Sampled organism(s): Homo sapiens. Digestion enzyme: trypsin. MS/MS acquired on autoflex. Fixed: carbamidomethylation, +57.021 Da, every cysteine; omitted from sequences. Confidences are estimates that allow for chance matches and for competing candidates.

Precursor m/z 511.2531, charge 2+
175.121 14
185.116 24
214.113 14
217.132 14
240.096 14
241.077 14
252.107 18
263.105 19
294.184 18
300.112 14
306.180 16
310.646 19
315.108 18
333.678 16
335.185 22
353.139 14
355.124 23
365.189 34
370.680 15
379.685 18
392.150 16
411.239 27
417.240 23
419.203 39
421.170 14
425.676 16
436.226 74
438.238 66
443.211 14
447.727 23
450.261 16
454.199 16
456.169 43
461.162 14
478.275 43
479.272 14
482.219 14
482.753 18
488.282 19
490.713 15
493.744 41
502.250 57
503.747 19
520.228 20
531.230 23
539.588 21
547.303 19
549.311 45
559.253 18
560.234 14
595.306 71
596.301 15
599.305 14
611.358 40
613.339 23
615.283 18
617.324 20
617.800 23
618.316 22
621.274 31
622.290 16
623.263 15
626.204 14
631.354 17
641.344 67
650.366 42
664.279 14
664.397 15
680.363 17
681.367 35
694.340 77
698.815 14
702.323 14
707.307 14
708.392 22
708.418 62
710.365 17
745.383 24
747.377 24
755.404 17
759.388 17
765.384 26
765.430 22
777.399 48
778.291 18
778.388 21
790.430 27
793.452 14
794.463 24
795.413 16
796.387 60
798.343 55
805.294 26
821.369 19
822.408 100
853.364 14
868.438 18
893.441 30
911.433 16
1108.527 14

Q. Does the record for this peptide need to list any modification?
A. No.

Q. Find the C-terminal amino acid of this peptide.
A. Arginine, symbol R.

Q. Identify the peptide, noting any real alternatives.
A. QAGDTIFNR, probability 99%

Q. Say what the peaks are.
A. 175.121 [y1+]; 240.096 [b3-NH3+]; 355.124 [b4-NH3+]; 419.203 [y3-NH3+]; 436.226 [y3+]; 456.169 [b5-NH3+]; 502.250 [prec-H2O++]; 549.311 [y4+]; 650.366 [y5+]; 747.377 [y6-H2O+]; 765.384 [y6+]; 822.408 [y7+]; 893.441 [y8+]

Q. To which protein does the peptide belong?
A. Beta-1,4-galactosyltransferase 1 (B4GALT1, P15291), residues 216 to 224.

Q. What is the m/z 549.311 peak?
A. m/z 549.311 is due to y4+, that is, the last 4 residues (IFNR), charge 1+.

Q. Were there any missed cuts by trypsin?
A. There are none.

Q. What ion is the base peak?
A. m/z 822.408 = y7+; the last 7 residues (GDTIFNR), charge 1+.